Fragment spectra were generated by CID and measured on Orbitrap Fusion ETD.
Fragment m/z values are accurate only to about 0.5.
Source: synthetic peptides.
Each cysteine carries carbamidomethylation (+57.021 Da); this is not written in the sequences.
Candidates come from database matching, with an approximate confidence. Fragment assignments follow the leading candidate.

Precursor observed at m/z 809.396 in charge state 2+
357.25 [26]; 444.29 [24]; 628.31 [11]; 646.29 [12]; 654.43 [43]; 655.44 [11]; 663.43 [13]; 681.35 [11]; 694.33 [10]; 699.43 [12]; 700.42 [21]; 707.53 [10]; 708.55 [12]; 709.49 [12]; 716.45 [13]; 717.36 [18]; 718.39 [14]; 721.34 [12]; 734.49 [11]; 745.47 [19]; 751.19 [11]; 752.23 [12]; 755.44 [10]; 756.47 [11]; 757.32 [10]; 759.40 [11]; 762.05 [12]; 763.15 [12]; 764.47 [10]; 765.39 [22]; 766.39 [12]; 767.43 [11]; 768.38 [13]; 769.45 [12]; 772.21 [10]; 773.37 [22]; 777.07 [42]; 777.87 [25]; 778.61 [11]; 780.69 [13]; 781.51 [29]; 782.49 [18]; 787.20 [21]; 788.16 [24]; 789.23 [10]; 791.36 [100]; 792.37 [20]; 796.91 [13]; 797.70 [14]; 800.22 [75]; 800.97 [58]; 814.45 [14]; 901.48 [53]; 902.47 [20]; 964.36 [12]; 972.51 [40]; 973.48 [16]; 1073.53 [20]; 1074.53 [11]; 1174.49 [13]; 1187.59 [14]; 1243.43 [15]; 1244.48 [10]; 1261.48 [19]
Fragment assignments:
mz,ion
357.25,y3+
444.29,y4+
628.31,b6-H2O+
646.29,b6+
654.43,y6+
655.44,y6+ M+1
716.45,y13++
717.36,b7+
800.22,p-H2O++
814.45,y7+
901.48,y8+
902.47,y8+ M+1
964.36,b9+
972.51,y9+
973.48,y9+ M+1
1073.53,y10+
1074.53,y10+ M+1
1174.49,b11+
1187.59,y11+
1261.48,b12+
Proposed peptide: VSDENTASCPLSPIK [almost certain]
Mods: only the fixed ones; Chemical formula: C67H112N18O26S; Theoretical neutral mass: 1616.7716 Da; Intensity explained: 37%; Backbone bonds with an ion: 9 of 14; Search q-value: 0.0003; Observed mass: 1616.777 Da; Peptide ends: one end was not made by the enzyme